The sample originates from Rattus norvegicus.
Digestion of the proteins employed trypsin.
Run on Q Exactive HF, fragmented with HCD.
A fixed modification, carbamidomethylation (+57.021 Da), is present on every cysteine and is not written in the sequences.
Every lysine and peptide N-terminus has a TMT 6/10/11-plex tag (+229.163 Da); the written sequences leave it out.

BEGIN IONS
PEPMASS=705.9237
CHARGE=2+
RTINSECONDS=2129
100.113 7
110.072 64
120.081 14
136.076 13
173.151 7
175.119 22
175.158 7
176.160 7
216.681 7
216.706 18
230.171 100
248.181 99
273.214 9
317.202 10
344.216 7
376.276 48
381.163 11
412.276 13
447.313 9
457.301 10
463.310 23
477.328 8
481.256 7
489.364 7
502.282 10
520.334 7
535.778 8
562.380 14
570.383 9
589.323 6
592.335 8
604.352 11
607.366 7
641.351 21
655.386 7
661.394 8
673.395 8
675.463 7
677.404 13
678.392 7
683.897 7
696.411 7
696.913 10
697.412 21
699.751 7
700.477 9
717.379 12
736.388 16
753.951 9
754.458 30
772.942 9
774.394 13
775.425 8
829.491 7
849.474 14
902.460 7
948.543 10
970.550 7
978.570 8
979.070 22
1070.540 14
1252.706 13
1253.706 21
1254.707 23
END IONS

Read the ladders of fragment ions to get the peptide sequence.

At charge 2+, a precursor m/z of 705.9237 gives a neutral mass of 1409.833 Da.

y series read C-terminus first; origin at water plus a proton (19.018):
y1 376.276: +357.258 = K(+229.16)
y2 463.310: +87.034 = S
y3 562.380: +99.070 = V
y4 675.463: +113.083 = L/I
Interval from the last y ion to the full peptide (MH+): 735.38 = an unresolved gap

b series (read from the N-terminus; start 1.007, a proton):
b1 317.202: +316.195 = S with the terminal +229.16
b3 502.282: +185.080 = a gap (could be A + N, or G + Q, in either order)
b4 589.323: +87.041 = S
b5 736.388: +147.065 = F
b6 849.474: +113.086 = L/I
b7 948.543: +99.069 = V
The last b ion falls 444.29 short of MH+ minus water, which corresponds to a gap (could be K(+229.16) + S, in either order)

Together the steps give S{185.080}SFLVSK, with each open stretch written as its mass. L stands for leucine or isoleucine, which have the same mass.

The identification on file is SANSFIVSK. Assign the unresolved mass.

AN weighs 185.080, for the gap of 185.080.
Calculated mass 1409.828 Da; observed 1409.833 Da.

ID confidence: very strong
Marked peaks: y1 at 376.276; y2 at 463.310; y3 at 562.380; y4 at 675.463; b1 at 317.202; b3 at 502.282; b4 at 589.323; b5 at 736.388; b6 at 849.474; b7 at 948.543; prec-H2O(2+) at 696.913; prec-NH3(2+) at 697.412; Imm-F at 120.081; intact tag at 230.171